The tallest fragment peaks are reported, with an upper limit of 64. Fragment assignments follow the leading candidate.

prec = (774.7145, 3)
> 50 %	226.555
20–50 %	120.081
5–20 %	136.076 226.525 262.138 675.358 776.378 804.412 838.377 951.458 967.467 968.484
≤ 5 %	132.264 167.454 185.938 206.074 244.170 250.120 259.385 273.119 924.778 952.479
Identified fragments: 262.138 -> y2, 675.358 -> y6, 804.412 -> y7, 967.467 -> y8, 838.377 -> b9, 951.458 -> b10, 120.081 -> immonium F, 136.076 -> immonium Y
Suggested sequence: VGDHISGGDIFGTVYENSLVDK 90%
Calculated mass: 2321.1176 Da | Precursor mass error: +1.8 ppm | From protein: V-type proton ATPase catalytic subunit A (FOMPIDRAFT_148267, S8FXR3) | Location: 148-169 | Neutral mass: 2321.122 Da

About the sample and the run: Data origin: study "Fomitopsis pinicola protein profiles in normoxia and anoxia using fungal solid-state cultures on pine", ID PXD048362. The analysed material came from Fomitopsis pinicola. The proteins were cleaved with trypsin. The data come from Orbitrap Exploris 480.